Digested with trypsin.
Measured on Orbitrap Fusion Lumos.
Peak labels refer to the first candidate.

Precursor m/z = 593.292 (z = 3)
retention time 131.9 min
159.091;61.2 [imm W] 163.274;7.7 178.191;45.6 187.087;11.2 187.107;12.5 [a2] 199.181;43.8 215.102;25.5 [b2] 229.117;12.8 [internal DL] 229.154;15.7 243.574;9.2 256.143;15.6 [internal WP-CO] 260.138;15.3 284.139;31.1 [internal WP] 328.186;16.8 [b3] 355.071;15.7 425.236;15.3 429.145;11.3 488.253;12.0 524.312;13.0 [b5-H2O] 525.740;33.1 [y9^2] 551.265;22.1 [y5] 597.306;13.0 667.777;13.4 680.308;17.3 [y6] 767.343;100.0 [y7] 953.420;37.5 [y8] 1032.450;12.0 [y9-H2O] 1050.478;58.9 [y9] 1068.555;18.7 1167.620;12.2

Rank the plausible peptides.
{"VDLITWPWSETSSEK": "99%"}

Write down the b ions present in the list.
b2 and b3.

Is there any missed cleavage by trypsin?
None.

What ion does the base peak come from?
m/z 767.343 is assigned as y7, that is, the last 7 residues (SETSSEK), charge 1+.